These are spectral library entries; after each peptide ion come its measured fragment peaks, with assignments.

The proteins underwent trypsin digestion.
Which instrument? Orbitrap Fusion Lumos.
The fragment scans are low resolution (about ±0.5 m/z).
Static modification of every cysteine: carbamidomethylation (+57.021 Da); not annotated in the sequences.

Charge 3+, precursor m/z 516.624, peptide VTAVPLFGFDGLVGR
173.10|5 <a2>
177.09|6
183.12|17 <b2-H2O>
201.21|8 <b2>
205.26|6
211.25|13
232.12|12 <y2>
239.04|5
254.15|22
272.25|7 <b3>
303.11|8
304.93|5
309.12|6
310.26|10
314.28|6
329.24|5
331.32|28 <y3>
343.35|15
358.18|5
359.09|7
365.08|8 <b7^2>
369.15|7
371.30|20 <b4>
373.33|8
375.07|6
377.08|6
381.20|8
383.23|7
385.27|8
387.34|10
389.65|6
390.97|9
397.13|6
398.74|5
401.54|5
402.99|12
403.97|22
415.08|13
417.16|8
419.15|7
420.93|17
422.10|13
423.96|12
426.00|11
429.18|11
431.41|6
438.38|10
440.85|15
442.45|10
444.26|12 <y4>
452.59|6
455.13|11
458.39|16
459.23|7
462.63|6
463.24|7
464.08|10
468.28|21 <b5>
470.92|9
472.79|16
476.03|8
477.56|7
479.31|6
480.88|22
482.50|12
486.34|8
488.66|10
493.98|7
498.84|69
499.95|9
501.38|81 <y5>
503.22|6
507.53|7
532.45|6
534.76|28
552.69|9
559.35|5
562.28|11
569.07|5
581.39|27 <b6>
589.48|28 <y11^2>
595.52|7
598.45|5 <y6-H2O>
611.36|10
616.34|91 <y6>
639.19|8 <y12^2>
668.46|7
677.38|11
686.40|15
727.48|5
745.48|5 <y7-H2O>
763.45|34 <y7>
767.32|6
785.55|25 <b8>
791.76|7
802.46|9 <y8-H2O>
820.45|100 <y8>
950.61|6
967.62|56 <y9>
1081.79|6
Conf.: 99%

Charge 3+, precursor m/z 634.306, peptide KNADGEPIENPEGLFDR
175.20|6 <y1>
183.21|6
199.20|5
226.24|4
227.16|9
290.35|4
299.76|6
314.20|4 <b3>
340.25|7
356.75|10 <b7^2>
390.45|6
399.04|7
399.91|4
408.45|11
417.38|60 <y7^2>
420.30|4
429.25|7 <b4>
437.30|13 <y3>
444.31|4
450.26|4
454.26|8
455.21|4
457.33|11
459.18|4
468.12|4
474.29|5 <y8^2>
483.17|4
485.35|4
501.27|6
521.47|7
525.44|4
526.26|4
528.53|6
534.70|4
537.29|4
548.08|5
550.31|7 <y4>
551.44|4
556.32|5
580.36|5
592.40|4
595.30|5 <y10^2>
597.39|5
598.33|27 <b6-NH3>
604.22|4
607.36|49 <y5>
615.28|87 <b6>
625.19|8
628.87|8
639.22|4
643.34|8
677.45|4
682.62|8
687.46|4
700.33|12
703.59|5
705.57|6
707.70|6
712.39|17 <b7>
718.45|14 <y6-H2O>
724.26|7
736.39|28 <y6>
741.07|8
744.38|4
764.44|4
774.36|4
776.42|6
782.65|5
797.45|12 <b15-H2O^2 or a8>
798.39|6
801.30|4
807.48|7 <b8-H2O>
815.52|8 <y7-H2O>
825.47|45 <b8>
833.46|100 <y7>
842.40|5
849.53|4
859.18|7
861.47|4
865.54|4
889.78|4
894.40|4
902.59|9
926.50|7
930.60|9
936.51|6 <b9-H2O>
944.11|4
947.46|26 <y8>
954.43|29 <b9>
958.48|5
971.53|5
1011.56|4
1041.54|6
1051.49|9 <b10-NH3>
1058.59|7
1059.56|18 <y9-NH3>
1068.50|30 <b10>
1076.59|34 <y9>
1087.42|12
1204.60|4
Conf.: 99%

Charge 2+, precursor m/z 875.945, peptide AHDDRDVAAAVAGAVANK
209.15|6 <b2>
226.16|7
228.14|5
244.19|6 <y2-NH3>
261.17|18 <y2>
271.20|5
297.30|6
299.21|4
315.21|4 <y3-NH3>
332.25|26 <y3>
370.31|5
414.28|5 <y4-NH3>
431.30|17 <y4>
440.57|6
476.25|18 <b9^2>
476.93|5
497.68|6
502.42|7 <y5>
511.92|81 <b10^2>
540.34|5
547.29|4
559.38|13 <y6>
561.52|51 <b11^2>
590.05|5
597.00|43 <b12^2>
611.44|8
613.32|6 <y7-NH3>
625.52|100 <b13^2>
630.39|22 <y7>
646.97|8
652.22|5
656.72|8
661.04|52 <b14^2>
665.18|5
696.71|4
710.49|23 <b15^2 or b6>
714.70|17 <y15^2>
729.32|10 <y8>
730.55|4
746.13|11 <b16^2>
763.20|6
772.09|13 <y16^2>
779.59|6
781.44|5 <a7>
789.60|6
800.58|7 <y9>
803.30|6
809.51|9 <b7>
831.60|5
835.79|6
837.54|6
840.75|6
846.45|7
858.65|11
862.36|5 <b8-H2O>
867.66|29
880.44|13 <b8>
895.25|4
913.42|5
923.59|7
934.44|6 <b9-NH3>
942.65|6 <y11>
951.49|21 <b9>
957.54|5
962.63|5
970.84|7
971.43|10
984.54|5
994.50|8 <a10>
997.59|7
1005.57|7 <b10-NH3>
1022.50|43 <b10>
1042.70|6
1068.73|12
1069.65|4
1084.26|6
1093.62|35 <a11>
1104.63|5 <b11-NH3>
1121.58|49 <b11>
1131.64|4
1149.69|5
1164.66|14 <a12>
1192.63|42 <b12>
1211.77|4
1249.69|25 <b13>
1258.28|5
1281.80|5
1292.74|25 <a14>
1312.77|8 <y14>
1320.66|60 <b14>
1391.77|50 <a15>
1402.77|4 <b15-NH3>
1419.74|50 <b15>
1427.77|5 <y15>
1462.80|28 <a16>
1490.81|43 <b16>
1524.86|6 <y16-H2O>
1542.89|4 <y16>
1604.89|17 <b17>
1621.94|5
Conf.: 99%

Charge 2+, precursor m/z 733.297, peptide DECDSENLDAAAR
175.10|9 <y1>
185.04|4
217.13|15 <a2>
244.15|5
245.07|15 <b2>
246.18|7 <y2>
262.20|5
276.08|17
314.23|4
317.26|11 <y3>
341.16|3
345.13|5
363.18|5
387.15|5 <b3-H2O>
388.34|27 <y4>
405.18|11 <b3>
429.17|6
443.35|3
457.08|4
474.27|8
486.44|4
502.25|8 <b4-H2O>
503.33|48 <y5>
513.01|4
520.23|9 <b4>
523.32|4
547.34|4
552.55|4
557.02|7
559.32|5
585.38|8
587.42|4
589.26|7 <b5-H2O>
593.88|6
595.46|4
602.45|13 <y11-H2O^2>
606.01|5
607.20|7 <b5>
611.42|14 <y11^2>
616.38|26 <y6>
620.14|5
626.43|4
627.44|7
630.30|4
631.57|5
636.46|5
640.46|8
644.36|5
646.41|3
648.51|4
662.30|5
666.86|11 <y12-H2O^2>
672.25|7
682.58|7
684.42|4
692.64|9
697.27|8
701.26|7
706.55|8
710.43|7
713.36|6 <y7-NH3>
715.33|13
718.54|11
724.58|16 <parent-H2O^2>
727.31|7
730.41|56 <y7>
771.41|5
800.28|5
805.44|4
821.96|4
834.44|4
841.52|11 <y8-H2O>
842.39|4
850.31|4 <b7>
859.47|50 <y8>
871.67|4
891.51|4
909.41|4
915.59|4
928.46|12 <y9-H2O>
946.46|98 <y9>
951.35|4
963.50|5 <b8>
974.52|4
990.57|5
992.58|7
1021.63|4
1025.50|4
1043.52|16 <y10-H2O>
1044.54|4
1049.55|4
1061.53|100 <y10>
1071.60|4
1078.76|4
1091.63|5
1114.49|4
1204.59|9 <y11-NH3>
1221.57|53 <y11>
1351.70|4
1360.66|6
Conf.: 99%

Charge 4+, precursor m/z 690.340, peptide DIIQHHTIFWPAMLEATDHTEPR
159.04|10 <imm(W)>
201.14|14 <a2 or y3^2>
243.15|6
272.16|19 <y2>
300.21|9
401.30|7 <y3>
414.43|7
423.36|10 <b7^2>
465.93|13
470.49|7
471.41|11
477.07|6
479.93|18 <b8^2>
484.23|10
489.99|17 <y13^3>
502.31|7 <y4>
528.46|8 <y9^2>
539.52|11
542.92|7
546.47|7
553.55|31 <b9^2>
554.32|15
574.46|6
576.82|13
578.02|7
585.02|15 <y10^2>
588.18|7
590.39|9 <b5-NH3>
598.87|7
607.32|8 <b5>
617.34|12
624.28|14
630.65|7
632.57|20
639.39|12 <y5>
641.53|14 <y11-H2O^2>
643.45|7
645.56|9
646.51|25 <b10^2>
650.27|11 <y11^2>
650.98|17
654.62|12
656.70|6
658.83|8
662.13|9
663.89|6
668.56|7
669.39|11 <b17^3>
672.45|27 <y17^3>
676.81|6
681.16|23
681.93|12
685.67|24
695.02|11 <b11^2>
700.44|6
712.36|6
725.17|9
730.51|15 <b12^2>
734.60|100 <y13^2>
744.54|9 <b6>
754.35|7 <y6>
757.95|10
764.48|18
776.94|7
794.49|6
800.39|7
819.77|9
827.51|12 <b7-H2O or y14^2>
828.26|15
844.48|13
846.48|7
855.49|13 <y7>
863.65|6
876.81|8
886.29|7
896.60|6
900.37|8
908.54|7
920.90|8
926.54|30 <y8>
929.53|7
940.56|11 <b8-H2O>
946.59|6
950.61|6
955.75|7
958.59|12 <b8>
987.67|6
1037.44|9
1040.65|7
1055.52|27 <y9>
1087.64|7 <b9-H2O>
1094.44|8
1105.64|37 <b9>
1126.70|8
1168.65|18 <y10>
1178.60|7
1196.59|12
1291.72|17 <b10>
1299.69|12 <y11>
1467.80|17 <y13>
Conf.: 99%

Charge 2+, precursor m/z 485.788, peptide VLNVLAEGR
185.16|20 <a2>
186.12|3
213.13|12 <b2>
214.14|2
228.17|3
232.12|4 <y2>
282.27|1
313.19|1
327.24|20 <b3>
355.17|1
357.17|1
361.26|4 <y3>
371.35|1
381.27|1
395.26|2
398.27|6 <a4>
413.28|1
423.22|1
426.32|4 <b4>
432.28|24 <y4>
440.29|2
460.36|1
467.28|1
468.30|4
476.56|1
477.45|2
494.40|2
511.37|1
522.28|1
527.52|2
539.36|1
545.35|56 <y5>
556.77|1
559.46|3
565.06|1
636.37|3
644.43|23 <y6>
654.42|2
660.57|1
669.37|1
717.52|2
731.59|2
741.42|6 <y7-NH3>
758.45|100 <y7>
769.49|2
854.50|4 <y8-NH3>
858.55|1
871.56|13 <y8>
882.51|4
892.51|2
Conf.: 99%